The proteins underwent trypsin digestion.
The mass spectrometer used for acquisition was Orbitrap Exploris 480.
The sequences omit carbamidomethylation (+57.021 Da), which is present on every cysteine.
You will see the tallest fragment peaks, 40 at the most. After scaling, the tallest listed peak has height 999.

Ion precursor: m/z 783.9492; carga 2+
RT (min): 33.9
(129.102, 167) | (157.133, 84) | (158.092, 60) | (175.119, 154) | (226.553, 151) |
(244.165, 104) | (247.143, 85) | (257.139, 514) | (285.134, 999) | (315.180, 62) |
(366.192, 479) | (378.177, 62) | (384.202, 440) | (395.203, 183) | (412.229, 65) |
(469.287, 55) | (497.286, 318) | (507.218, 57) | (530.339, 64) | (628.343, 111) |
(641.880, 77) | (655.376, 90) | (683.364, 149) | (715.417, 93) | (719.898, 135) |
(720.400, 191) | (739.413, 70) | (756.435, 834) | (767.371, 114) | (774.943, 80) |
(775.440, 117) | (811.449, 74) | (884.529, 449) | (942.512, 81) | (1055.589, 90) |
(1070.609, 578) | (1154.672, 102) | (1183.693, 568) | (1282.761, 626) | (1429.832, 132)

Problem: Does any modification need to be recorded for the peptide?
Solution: Nope.

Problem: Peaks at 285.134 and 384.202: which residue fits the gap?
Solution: A gap of 99.068 fits valine (V), residue mass 99.068.

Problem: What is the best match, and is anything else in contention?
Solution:
1. HFVLWKPEQVRK, 0.99

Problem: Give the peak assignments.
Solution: 129.102: y1-H2O; 247.143: int FV; 257.139: a2; 285.134: b2; 315.180: int WK; 366.192: b3-H2O; 384.202: b3; 497.286: b4; 530.339: y4; 641.880: y10++; 683.364: b5; 715.417: y11++; 739.413: y6-NH3; 756.435: y6; 774.943: p-H2O++; 775.440: p-NH3++; 884.529: y7; 1070.609: y8; 1183.693: y9; 1282.761: y10; 1429.832: y11